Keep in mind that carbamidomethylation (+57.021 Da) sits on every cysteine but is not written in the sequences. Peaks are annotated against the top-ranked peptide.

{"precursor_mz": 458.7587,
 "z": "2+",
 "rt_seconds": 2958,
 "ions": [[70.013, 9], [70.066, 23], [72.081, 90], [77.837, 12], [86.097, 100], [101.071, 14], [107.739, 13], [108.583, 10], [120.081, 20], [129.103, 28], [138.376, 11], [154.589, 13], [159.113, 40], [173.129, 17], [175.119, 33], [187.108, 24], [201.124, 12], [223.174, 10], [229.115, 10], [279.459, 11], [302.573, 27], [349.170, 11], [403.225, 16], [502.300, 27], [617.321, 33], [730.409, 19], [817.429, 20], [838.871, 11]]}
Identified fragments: 175.119 is y1 +R, 403.225 is y3 +LD, 502.300 is y4 +V, 617.321 is y5 +D, 730.409 is y6 +L, 817.429 is y7 +S, 187.108 is b2 +VS, 159.113 is a2, 173.129 is internal-SL-CO, 201.124 is internal-SL, 72.081 is imm. V, 86.097 is imm. L/I
Proposed sequence: VSLDVLDR (0.99)
Modifications: none
Elemental formula: C39H69N11O14
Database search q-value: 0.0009
Organism: Aspergillus brasiliensis
Measured neutral mass: 915.503 Da

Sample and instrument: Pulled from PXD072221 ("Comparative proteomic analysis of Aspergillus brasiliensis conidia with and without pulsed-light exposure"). Sample: Aspergillus brasiliensis CBS 101740. Recorded for this sample: strain: CBS 101740; material: conidia; treatment: pulsed light; dose: 1.24 J/cm2. Proteolysis: trypsin. These spectra were measured on Q Exactive HF.